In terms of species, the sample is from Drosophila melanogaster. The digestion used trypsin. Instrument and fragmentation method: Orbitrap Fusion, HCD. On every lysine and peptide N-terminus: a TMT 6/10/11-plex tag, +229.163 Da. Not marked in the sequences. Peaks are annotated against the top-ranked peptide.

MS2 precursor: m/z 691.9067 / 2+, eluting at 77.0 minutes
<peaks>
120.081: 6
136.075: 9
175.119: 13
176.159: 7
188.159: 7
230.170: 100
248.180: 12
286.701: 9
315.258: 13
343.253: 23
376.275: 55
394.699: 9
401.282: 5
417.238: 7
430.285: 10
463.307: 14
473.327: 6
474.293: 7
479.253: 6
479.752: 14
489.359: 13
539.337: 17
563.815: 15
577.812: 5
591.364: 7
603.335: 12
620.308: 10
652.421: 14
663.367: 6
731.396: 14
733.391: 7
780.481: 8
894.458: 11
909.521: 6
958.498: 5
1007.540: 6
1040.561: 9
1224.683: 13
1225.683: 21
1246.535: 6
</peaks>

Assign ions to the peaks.
y1 (376.275); y2 (489.359); y3 (652.421); y4 (780.481); y5 (909.521); y6 (1040.561); b1 (343.253); b2 (474.293); b3 (603.335); b4 (731.396); b5 (894.458); b6 (1007.540); a1 (315.258); imm(Y) (136.075); cleaved tag (230.170)

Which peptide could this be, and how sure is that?
- LMEQYLK (prob. 99%)

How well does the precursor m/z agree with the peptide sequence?
The calculated m/z is 691.9095, so the error is -4.1 ppm.

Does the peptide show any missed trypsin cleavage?
Missed cleavages: none.